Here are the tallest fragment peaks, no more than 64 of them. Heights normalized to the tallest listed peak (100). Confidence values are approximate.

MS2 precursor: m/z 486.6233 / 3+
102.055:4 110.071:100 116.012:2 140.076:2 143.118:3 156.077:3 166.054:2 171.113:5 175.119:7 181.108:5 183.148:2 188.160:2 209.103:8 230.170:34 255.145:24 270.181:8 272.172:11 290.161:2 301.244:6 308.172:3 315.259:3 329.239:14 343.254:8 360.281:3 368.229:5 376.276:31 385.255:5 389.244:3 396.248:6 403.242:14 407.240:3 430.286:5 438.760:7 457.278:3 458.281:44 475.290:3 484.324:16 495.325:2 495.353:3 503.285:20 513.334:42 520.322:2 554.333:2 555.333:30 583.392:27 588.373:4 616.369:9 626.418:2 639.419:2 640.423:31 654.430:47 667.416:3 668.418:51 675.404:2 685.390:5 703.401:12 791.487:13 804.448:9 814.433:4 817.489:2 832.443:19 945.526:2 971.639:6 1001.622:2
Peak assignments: 102.06 (E immonium); 110.07 (H immonium); 230.17 (tag ion); 315.26 (a1+); 343.25 (b1+); 376.28 (y1+); 475.29 (a2+); 495.33 (y2-H2O+); 503.29 (b2+); 513.33 (y2+); 588.37 (a3+); 616.37 (b3+); 626.42 (y3+); 675.40 (a4+); 685.39 (b4-H2O+); 703.40 (b4+); 804.45 (a5+); 814.43 (b5-H2O+); 832.44 (b5+); 945.53 (b6+)
Ranked matches:
1. (+229.16)-LC(+57.02)LSEIHK(+229.16) | confident, 99%
Modified residues: a TMT 6/10/11-plex tag on the N-terminus, carbamidomethylation on C2 and a TMT 6/10/11-plex tag on K8; Chemical formula: C59[13C]8H114N14[15N]2O17S; Mass error: +0.2 ppm; Intensity explained: 42%; Source protein: Insulin receptor (INSR, P06213); Order not shown by the fragments: none

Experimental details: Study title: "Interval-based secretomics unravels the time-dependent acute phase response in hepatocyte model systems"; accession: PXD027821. Organism: Homo sapiens. Sample details: material: secretome (cell culture supernatant). Proteins were digested with trypsin. The mass spectrometer was Q Exactive.